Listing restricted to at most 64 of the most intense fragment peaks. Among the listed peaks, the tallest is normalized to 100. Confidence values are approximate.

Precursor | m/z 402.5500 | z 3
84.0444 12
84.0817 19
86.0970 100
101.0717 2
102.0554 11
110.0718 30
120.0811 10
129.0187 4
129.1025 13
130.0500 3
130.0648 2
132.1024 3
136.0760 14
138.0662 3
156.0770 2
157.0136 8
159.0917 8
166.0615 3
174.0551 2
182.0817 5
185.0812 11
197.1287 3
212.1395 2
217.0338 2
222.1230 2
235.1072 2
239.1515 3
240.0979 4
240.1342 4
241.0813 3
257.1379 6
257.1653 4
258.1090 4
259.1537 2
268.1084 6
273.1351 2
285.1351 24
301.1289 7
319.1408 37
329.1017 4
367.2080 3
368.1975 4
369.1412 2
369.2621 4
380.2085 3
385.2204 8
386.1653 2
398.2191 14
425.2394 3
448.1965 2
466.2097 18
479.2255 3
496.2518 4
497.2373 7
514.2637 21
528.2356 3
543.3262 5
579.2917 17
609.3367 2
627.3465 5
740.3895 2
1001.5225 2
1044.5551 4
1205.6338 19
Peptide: KQQELLFHY
Confidence: confident, 99%
Could also be: none
Chemical formula: C57H84N14O15
Calculated mass: 1204.6241 Da
Precursor mass error: +3.4 ppm
Intensity explained: 77%
Interpreted peaks: 84.0444 is imm. E-H2O, 84.0817 is imm. K-NH3, 86.0970 is imm. L/I, 101.0717 is imm. Q, 102.0554 is imm. E, 110.0718 is imm. H, 120.0811 is b2-H2O^2, 136.0760 is imm. Y, 182.0817 is y1, 239.1515 is b2-H2O, 240.0979 is int(QE-H2O), 240.1342 is b2-NH3, 257.1379 is int(FH-CO), 258.1090 is int(QE), 285.1351 is int(FH), 301.1289 is y2-H2O, 319.1408 is y2, 367.2080 is b3-H2O, 368.1975 is b3-NH3, 385.2204 is b3, 386.1653 is int(QQE), 398.2191 is int(LFH), 448.1965 is y3-H2O, 466.2097 is y3, 496.2518 is b4-H2O, 497.2373 is b4-NH3, 514.2637 is b4, 579.2917 is y4, 609.3367 is b5-H2O, 627.3465 is b5, 1205.6338 is p

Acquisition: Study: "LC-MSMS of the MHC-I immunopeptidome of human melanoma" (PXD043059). organism=Homo sapiens. The peptides went into the measurement without being digested by a protease. The instrument used was orbitrap.